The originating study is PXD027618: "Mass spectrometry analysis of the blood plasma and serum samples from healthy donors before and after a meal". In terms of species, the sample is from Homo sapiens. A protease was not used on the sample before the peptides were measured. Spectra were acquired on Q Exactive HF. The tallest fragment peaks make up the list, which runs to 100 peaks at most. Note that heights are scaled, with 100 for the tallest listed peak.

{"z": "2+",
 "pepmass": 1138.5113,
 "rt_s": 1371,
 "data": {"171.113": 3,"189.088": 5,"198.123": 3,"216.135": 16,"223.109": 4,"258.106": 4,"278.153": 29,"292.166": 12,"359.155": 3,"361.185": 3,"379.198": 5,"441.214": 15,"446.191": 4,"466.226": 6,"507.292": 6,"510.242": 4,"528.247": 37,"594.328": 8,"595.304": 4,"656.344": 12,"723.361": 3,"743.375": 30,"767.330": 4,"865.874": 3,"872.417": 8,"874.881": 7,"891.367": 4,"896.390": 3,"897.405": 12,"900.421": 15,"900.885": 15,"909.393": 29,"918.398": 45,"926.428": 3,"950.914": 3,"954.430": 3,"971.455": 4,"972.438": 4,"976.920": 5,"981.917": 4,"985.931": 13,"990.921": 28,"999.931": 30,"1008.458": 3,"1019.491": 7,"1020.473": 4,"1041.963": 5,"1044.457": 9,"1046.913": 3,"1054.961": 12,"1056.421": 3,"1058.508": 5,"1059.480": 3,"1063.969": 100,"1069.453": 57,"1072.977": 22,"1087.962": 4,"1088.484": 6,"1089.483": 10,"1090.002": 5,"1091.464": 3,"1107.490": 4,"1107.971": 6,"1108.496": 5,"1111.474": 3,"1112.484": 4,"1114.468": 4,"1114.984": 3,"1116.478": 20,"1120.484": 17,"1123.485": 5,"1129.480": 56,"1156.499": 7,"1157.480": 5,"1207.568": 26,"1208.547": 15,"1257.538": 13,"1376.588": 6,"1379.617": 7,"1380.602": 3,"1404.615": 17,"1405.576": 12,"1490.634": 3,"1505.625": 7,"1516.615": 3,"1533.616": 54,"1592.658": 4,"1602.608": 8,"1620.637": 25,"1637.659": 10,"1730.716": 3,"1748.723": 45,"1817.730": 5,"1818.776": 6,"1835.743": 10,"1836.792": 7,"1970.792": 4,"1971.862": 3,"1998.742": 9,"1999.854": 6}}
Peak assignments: 278.153 y2, 441.214 y3, 528.247 y4, 656.344 y5, 743.375 y6, 872.417 y7, 1019.491 y8, 1207.568 y10, 1379.617 y12, 1044.457 y18^2, 189.088 b2, 897.405 b8, 954.430 b9, 1069.453 b10, 1156.499 b11, 1257.538 b12, 1404.615 b13, 1533.616 b14, 767.330 b14^2, 874.881 b16^2, 918.398 b17^2, 999.931 b18^2, 1063.969 b19^2, 510.242 y4-H2O, 258.106 b3-H2O, 359.155 b4-H2O, 446.191 b5-H2O, 1516.615 b14-NH3, 865.874 b16-H2O^2, 1818.776 b17-NH3, 909.393 b17-H2O^2, 990.921 b18-H2O^2, 1054.961 b19-H2O^2, 926.428 a9, 198.123 int. SK-H2O, 216.135 int. SK, 292.166 int. YK, 361.185 int. KSY-H2O, 379.198 int. KSY, 466.226 int. SKSY, 507.292 int. KSYK
Best hit: TSSTSYNRGDSTFESKSYKM (prob. 99%)
Modified residues: none
Precursor mass error: +0.8 ppm
Intensity explained: 58%
Bond coverage: 13 of 19
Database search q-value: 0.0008
Species: Homo sapiens
Measured neutral mass: 2275.008 Da